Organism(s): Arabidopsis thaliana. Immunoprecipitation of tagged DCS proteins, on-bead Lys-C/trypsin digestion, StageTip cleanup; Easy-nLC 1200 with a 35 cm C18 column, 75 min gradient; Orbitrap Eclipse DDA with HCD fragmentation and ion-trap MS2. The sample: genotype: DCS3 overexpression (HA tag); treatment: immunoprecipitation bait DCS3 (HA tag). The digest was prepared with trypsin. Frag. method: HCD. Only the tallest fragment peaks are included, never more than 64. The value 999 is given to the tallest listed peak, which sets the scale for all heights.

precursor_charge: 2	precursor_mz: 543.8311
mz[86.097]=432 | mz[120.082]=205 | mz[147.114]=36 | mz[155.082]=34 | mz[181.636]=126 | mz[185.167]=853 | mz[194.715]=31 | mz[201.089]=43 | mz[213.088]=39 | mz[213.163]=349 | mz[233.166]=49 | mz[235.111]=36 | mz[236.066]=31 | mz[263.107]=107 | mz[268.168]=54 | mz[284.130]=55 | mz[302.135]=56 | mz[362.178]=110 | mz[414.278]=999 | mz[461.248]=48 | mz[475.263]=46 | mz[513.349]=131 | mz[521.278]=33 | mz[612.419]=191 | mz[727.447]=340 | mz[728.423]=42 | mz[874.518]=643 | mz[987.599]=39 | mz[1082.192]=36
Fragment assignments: y1 +K (147.114); y4 +PGI (414.278); y5 +V (513.349); y6 +V (612.419); y7 +D (727.447); y8 +F (874.518); y9 +L (987.599); b2 +VL (213.163); b4 +FD (475.263); a2 (185.167); int(FD-CO) (235.111); int(FD) (263.107); int(PGI) (268.168); int(FDV) (362.178); int(FDVV) (461.248); imm. L/I (86.097); imm. F (120.082)
Putative peptide: VLFDVVPGIK, 0.99
Modified residues: none
Precursor error: -0.8 ppm
Backbone bonds with an ion: 7 of 9
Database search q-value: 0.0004
Neutral mass: 1085.648 Da
Order not fixed by the main ion series: P7-I9